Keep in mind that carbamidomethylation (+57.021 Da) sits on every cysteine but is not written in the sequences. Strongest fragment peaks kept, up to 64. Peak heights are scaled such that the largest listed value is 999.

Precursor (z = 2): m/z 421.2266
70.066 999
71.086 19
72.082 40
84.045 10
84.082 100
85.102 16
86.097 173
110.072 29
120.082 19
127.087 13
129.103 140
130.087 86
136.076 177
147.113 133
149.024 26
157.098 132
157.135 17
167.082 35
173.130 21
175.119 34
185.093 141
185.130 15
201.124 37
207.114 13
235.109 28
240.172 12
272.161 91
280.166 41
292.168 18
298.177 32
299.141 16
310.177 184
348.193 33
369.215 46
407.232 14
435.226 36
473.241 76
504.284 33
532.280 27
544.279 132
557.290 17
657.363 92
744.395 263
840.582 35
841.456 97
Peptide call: PSIAYYK (firm)
Modifications: none; Molecular formula: C41H60N8O11; Share of listed intensity explained: 89%; Bond coverage: 6 of 6; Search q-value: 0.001; Neutral mass: 840.439 Da; Order not shown by the fragments: none
Peak assignments: 147.11 y1 | 310.18 y2 | 473.24 y3 | 544.28 y4 | 657.36 y5 | 744.40 y6 | 185.09 b2 | 298.18 b3 | 369.22 b4 | 532.28 b5 | 129.10 y1-H2O | 130.09 y1-NH3 | 292.17 y2-H2O | 167.08 b2-H2O | 280.17 b3-H2O | 157.10 a2 | 504.28 a5 | 157.14 internal IA-CO | 173.13 internal SI-CO | 185.13 internal IA | 201.12 internal SI | 207.11 internal AY-CO | 235.11 internal AY | 272.16 internal SIA | 348.19 internal IAY | 435.23 internal SIAY | 70.07 imm(P) | 84.08 imm(K-NH3) | 86.10 imm(L/I) | 136.08 imm(Y)

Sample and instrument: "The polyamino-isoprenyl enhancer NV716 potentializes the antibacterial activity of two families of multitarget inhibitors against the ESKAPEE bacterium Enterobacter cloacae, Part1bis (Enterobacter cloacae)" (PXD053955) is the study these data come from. This one is from Enterobacter cloacae. Sample details: strain: ATCC 23355; material: cell lysate; extract: streptavidin enrichment of click-labelled proteins. The digestion used trypsin. The mass spectrometer was Q Exactive Plus. The peak lists were processed by MaxQuant, which moves fragments of known charge to their 1+ m/z.